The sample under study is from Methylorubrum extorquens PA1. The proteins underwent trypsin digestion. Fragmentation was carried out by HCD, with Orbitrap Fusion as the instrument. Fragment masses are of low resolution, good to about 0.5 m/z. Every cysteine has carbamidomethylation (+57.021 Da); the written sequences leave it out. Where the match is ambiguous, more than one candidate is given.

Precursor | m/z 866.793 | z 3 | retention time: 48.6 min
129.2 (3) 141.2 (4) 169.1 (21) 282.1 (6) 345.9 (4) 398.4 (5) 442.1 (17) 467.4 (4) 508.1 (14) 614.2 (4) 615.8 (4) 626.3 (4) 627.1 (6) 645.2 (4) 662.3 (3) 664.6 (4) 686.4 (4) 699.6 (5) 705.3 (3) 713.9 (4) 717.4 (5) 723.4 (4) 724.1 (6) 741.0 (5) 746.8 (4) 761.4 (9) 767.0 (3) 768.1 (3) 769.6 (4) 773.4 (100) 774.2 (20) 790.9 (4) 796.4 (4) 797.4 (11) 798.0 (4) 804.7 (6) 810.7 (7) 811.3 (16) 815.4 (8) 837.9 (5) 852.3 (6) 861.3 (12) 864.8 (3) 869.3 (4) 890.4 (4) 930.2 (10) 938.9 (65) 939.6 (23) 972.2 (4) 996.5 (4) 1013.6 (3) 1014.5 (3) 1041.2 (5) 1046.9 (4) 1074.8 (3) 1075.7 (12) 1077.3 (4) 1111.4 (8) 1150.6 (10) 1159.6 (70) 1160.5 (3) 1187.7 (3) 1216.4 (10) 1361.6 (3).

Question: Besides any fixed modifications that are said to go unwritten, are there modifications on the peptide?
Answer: No, nothing to report.

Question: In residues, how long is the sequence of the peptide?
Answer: Its length is 26 residues.

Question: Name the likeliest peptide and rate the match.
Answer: APLPAGTDPGKGAAPAPDLQEAELRR, probability 99%

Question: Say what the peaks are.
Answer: y(6) at 773.4, y(8) at 1014.5, y(8)²⁺ at 508.1, y(15)²⁺ at 797.4, y(18)²⁺ at 938.9, y(23)²⁺ at 1159.6, b(2) at 169.1, b(3) at 282.1, b(8) at 723.4, b(22)²⁺ at 1013.6, b(8)-H2O at 705.3, a(2) at 141.2, y(6) 13C at 774.2

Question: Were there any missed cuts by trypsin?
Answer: The count is 2, after K11 and R25.

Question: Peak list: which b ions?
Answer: b2, b3, b8 and b22.

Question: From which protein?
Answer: AsmA-like C-terminal domain-containing protein (KEC54_18655, A0AAX3WAH9), residues 342 to 367 (not unique: other genes encoding it, 1).